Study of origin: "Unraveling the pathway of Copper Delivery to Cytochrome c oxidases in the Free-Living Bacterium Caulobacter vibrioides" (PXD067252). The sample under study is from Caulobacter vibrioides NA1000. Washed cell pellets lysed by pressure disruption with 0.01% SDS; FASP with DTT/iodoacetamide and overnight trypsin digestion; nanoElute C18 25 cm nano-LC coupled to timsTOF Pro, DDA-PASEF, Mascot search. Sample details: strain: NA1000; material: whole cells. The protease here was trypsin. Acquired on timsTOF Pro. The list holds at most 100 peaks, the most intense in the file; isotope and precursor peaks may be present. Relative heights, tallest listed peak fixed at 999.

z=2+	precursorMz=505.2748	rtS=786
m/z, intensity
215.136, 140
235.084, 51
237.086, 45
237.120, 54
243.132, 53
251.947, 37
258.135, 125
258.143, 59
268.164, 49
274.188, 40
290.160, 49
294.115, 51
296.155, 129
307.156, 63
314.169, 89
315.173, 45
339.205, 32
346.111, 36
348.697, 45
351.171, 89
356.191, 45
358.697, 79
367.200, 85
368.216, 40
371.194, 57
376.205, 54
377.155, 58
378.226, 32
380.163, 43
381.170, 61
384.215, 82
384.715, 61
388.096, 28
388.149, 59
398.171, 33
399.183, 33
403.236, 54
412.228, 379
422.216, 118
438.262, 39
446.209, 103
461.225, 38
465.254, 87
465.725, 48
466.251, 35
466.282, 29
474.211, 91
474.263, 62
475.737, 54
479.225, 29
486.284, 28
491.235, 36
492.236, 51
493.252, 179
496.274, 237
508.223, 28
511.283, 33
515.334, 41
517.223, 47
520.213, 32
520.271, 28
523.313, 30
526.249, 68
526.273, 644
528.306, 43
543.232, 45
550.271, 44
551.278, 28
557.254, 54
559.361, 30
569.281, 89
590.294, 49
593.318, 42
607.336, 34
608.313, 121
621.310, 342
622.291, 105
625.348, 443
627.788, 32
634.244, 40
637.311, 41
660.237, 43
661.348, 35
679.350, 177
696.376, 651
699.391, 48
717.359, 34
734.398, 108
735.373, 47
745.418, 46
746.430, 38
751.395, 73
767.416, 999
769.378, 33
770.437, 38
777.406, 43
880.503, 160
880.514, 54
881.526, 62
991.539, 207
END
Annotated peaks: 215.136: a2, 243.132: b2, 274.188: y2, 296.155: b3-H2O, 314.169: b3, 348.697: y6++, 371.194: b4, 384.215: y7++, 384.715: y7++ M+1, 403.236: y3, 496.274: p-H2O++, 679.350: y6-NH3, 696.376: y6, 767.416: y7
Putative peptide: IEAGHVEVR
Probability: 0.90
PTMs: none
Elemental formula: C43H72N14O14
Theoretical neutral mass: 1008.5352 Da
Precursor error: -0.2 ppm
Explained intensity: 30%
Backbone bonds with an ion: 5 of 8
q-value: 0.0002
From protein: histidine kinase (CA606_04430, A0A290MIM5)
Observed mass: 1008.535 Da